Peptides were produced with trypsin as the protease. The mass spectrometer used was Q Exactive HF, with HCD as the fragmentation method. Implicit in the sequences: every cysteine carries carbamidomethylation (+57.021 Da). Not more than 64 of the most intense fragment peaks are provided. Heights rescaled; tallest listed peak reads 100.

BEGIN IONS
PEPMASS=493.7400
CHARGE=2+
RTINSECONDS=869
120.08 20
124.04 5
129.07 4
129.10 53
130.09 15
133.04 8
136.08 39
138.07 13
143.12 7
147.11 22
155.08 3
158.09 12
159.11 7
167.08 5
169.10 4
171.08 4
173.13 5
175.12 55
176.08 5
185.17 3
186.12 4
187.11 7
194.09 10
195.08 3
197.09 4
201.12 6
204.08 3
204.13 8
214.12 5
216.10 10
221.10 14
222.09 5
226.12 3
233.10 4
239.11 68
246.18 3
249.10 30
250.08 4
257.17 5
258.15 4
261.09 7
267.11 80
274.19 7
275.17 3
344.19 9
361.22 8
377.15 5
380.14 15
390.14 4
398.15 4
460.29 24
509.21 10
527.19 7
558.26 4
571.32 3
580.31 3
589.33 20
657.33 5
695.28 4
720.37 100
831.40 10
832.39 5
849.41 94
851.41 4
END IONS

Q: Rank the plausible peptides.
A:
#1 HEMEVSVR	99%

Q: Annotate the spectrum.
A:
720.37 → y6
849.41 → y7
267.11 → b2
239.11 → a2
175.12 → y1
249.10 → b2-H2O
460.29 → y4
589.33 → y5
380.14 → b3-H2O
158.09 → y1-NH3
831.40 → y7-H2O
344.19 → y3-NH3
361.22 → y3
261.09 → int(EM)
527.19 → b4
159.11 → int(VS-CO)
187.11 → int(VS)
274.19 → y2
832.39 → y7-NH3
398.15 → b3
695.28 → b6-H2O
169.10 → int(VS-H2O)
233.10 → int(EM-CO)
571.32 → y5-H2O

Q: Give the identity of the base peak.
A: The ion y6 gives the peak at m/z 720.37; it corresponds to the last 6 residues (MEVSVR), charge 1+.

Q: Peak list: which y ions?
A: y1, y2, y3, y4, y5, y6 and y7.

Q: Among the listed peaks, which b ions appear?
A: b2, b3 and b4.